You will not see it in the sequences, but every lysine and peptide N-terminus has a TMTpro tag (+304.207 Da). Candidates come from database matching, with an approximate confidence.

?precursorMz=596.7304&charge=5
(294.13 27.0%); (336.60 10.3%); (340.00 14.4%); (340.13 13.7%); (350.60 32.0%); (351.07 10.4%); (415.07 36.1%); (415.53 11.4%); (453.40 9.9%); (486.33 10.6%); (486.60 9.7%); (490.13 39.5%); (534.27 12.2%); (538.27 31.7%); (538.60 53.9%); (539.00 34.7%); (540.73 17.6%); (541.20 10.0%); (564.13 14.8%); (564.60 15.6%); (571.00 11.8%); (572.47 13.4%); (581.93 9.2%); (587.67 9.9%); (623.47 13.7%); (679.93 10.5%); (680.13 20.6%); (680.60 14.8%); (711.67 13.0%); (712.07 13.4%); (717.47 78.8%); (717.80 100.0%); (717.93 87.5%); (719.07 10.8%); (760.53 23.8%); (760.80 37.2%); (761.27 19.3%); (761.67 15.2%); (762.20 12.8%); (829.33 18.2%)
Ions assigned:
ion	m/z
b2	490.13
y10++	564.60
y12++	680.60
y16+++	717.80
y17+++	760.80
b5	829.33
Candidate: GQPLEPKVYTMGPPREELSSR (0.90)
Modifications: only the fixed ones | Formula: C119[13C]14H217N31[15N]4O39S | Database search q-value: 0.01 | Order taken from the database: G1-Q2, P3-L4, P6-Y9, T10-M11, G12-R21

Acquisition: Organism(s): Homo sapiens. Conditions of this sample: material: pluripotent stem cell chromatin; extract: anti-PCGF3+5 chromatin immunoprecipitation (RIME). Protease used: trypsin. Precursors were fragmented using CID; instrument: Orbitrap Fusion Lumos. Fragment tolerance: 0.5 m/z.